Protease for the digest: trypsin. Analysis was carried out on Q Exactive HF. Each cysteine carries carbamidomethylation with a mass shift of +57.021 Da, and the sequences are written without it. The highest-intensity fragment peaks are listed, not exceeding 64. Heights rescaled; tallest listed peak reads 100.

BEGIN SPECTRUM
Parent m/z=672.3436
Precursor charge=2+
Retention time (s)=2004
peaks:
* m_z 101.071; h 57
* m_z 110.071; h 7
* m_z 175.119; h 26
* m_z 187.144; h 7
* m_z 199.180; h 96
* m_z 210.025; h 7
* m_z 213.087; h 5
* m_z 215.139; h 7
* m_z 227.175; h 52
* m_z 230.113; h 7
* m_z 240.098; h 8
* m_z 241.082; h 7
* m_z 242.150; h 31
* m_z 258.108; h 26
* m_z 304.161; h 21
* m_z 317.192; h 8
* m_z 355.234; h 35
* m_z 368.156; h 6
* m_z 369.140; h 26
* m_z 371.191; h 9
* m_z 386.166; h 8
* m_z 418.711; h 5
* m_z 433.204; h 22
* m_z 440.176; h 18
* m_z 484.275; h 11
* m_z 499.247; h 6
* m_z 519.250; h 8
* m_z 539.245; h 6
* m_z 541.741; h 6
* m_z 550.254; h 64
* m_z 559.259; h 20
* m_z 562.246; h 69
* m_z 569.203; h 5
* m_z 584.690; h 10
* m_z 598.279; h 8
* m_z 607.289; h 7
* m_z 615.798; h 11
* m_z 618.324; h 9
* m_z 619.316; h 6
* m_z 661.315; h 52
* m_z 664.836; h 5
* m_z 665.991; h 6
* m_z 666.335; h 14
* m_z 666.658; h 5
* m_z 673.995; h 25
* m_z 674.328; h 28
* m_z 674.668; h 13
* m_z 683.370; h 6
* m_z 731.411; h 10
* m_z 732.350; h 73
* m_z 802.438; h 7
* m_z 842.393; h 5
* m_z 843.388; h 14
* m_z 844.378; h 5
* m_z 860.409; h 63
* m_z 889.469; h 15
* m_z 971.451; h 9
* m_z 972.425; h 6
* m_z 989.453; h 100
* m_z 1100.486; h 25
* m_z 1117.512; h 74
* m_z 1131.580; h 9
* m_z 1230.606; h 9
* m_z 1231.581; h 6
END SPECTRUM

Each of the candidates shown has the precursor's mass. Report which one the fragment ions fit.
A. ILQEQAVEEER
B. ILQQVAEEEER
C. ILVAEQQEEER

A, namely ILQEQAVEEER.

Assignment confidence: 99%
Ions assigned: 989.453 y8 | 199.180 a2 | 1117.512 y9 | 732.350 y6 | 562.246 y4 | 550.254 y9-H2O++ | 860.409 y7 | 101.071 Imm-Q | 661.315 y5 | 227.175 b2 | 355.234 b3 | 242.150 internal LQ | 175.119 y1 | 258.108 internal QE | 1100.486 y9-NH3 | 433.204 y3 | 304.161 y2 | 559.259 y9++ | 843.388 y7-NH3 | 615.798 y10++ | 484.275 b4 | 1230.606 y10 | 971.451 y8-H2O | 371.191 internal LQE | 386.166 internal QEQ | 240.098 internal QE-H2O | 230.113 internal QE-CO | 607.289 y10-NH3++ | 499.247 internal LQEQ | 683.370 b6 | 972.425 y8-NH3 | 368.156 internal QEQ-H2O | 842.393 y7-H2O